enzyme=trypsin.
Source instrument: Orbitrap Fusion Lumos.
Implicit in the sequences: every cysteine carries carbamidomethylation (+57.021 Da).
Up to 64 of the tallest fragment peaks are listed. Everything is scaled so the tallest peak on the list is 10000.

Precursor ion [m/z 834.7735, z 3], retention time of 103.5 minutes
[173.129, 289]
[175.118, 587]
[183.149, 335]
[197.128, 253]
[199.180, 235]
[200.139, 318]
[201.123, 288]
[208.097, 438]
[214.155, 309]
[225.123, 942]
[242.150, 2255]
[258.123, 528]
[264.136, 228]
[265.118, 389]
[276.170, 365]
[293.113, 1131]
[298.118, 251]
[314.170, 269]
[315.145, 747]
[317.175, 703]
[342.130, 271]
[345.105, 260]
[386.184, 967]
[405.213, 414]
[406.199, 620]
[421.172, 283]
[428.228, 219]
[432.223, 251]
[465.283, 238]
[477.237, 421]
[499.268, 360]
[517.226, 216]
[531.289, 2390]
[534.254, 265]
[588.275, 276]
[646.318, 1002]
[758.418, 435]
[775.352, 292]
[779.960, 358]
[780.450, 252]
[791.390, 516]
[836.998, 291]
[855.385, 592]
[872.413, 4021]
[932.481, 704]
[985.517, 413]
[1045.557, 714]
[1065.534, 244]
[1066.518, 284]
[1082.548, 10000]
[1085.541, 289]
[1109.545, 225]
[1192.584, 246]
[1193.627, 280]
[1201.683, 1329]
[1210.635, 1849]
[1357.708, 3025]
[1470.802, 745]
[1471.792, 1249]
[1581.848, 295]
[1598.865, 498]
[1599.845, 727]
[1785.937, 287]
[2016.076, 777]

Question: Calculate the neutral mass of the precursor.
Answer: (m/z − 1.00728) × 3 = 2501.299 Da.

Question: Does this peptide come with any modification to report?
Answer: No, none.

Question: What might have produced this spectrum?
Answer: LQYEIAWQIFKPIPEDVQER (0.99)

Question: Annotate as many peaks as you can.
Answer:
175.118	y1+
208.097	y3-NH3++
214.155	a2+
225.123	b2-NH3+
242.150	b2+
258.123	internal AW
265.118	internal YE-CO
276.170	internal FK
293.113	internal YE
314.170	internal EIA
315.145	y5-NH3++
342.130	internal PED
386.184	internal AWQ
405.213	b3+
406.199	internal YEI
421.172	internal QYE
428.228	internal WQI
432.223	y3+
477.237	internal YEIA
499.268	internal IAWQ
517.226	b4-NH3+
531.289	y4+
534.254	b4+
646.318	y5+
775.352	y6+
855.385	y7-NH3+
872.413	y7+
1065.534	y9-NH3+
1082.548	y9+
1193.627	y10-NH3+
1210.635	y10+
1357.708	y11+
1470.802	y12+
1581.848	y13-NH3+
1598.865	y13+

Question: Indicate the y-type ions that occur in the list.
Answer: y1, y3, y4, y5, y6, y7, y9, y10, y11, y12 and y13.

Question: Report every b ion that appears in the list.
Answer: b2, b3 and b4.

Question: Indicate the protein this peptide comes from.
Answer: Uncharacterized protein (g.40604, A0A1B6EW10, Cuerna arida), residues 230 to 249; the same sequence is also encoded elsewhere (other genes: 1).

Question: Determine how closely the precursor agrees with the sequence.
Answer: +1.3 ppm, based on a calculated m/z of 834.7724.